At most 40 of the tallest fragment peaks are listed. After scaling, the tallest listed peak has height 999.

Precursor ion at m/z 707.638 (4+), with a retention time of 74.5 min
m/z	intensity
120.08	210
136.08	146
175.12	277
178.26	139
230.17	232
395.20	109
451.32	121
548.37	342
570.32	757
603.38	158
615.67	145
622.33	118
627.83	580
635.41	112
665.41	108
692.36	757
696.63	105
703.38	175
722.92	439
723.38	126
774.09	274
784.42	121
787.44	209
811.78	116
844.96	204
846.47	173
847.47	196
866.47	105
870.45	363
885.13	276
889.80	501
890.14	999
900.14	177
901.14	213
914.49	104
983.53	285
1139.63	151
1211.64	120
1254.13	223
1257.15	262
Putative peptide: (+304.21)-TSFGSLK(+304.21)DEDRIFTNLYGR
Assignment confidence: 99%
Mods: a TMTpro tag on the N-terminus and a TMTpro tag on K7 | Formula: C114[13C]14H201N29[15N]4O38 | Explained intensity: 58% | Protein's organism: Mus musculus
Marked peaks: y1 (175.12), y3 (395.20), y5 (622.33), y6 (723.38), y7 (870.45), y8 (983.53), y9 (1139.63), y9²⁺ (570.32), y10²⁺ (627.83), y11²⁺ (692.36), y18²⁺ (1211.64), b5 (784.42), b7²⁺ (665.41), b8²⁺ (722.92), b9²⁺ (787.44), b10²⁺ (844.96), b11³⁺ (615.67), b15³⁺ (774.09), b16³⁺ (811.78), b11-NH3²⁺ (914.49), parent-NH3⁴⁺ (703.38), immonium F (120.08), immonium Y (136.08)

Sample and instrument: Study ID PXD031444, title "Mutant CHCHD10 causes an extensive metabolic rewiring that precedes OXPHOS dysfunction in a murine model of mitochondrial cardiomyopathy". Source species: Mus musculus. Sample conditions: material: heart. The proteins underwent trypsin digestion. Instrument used: Orbitrap Fusion Lumos. Fragmentation used: HCD.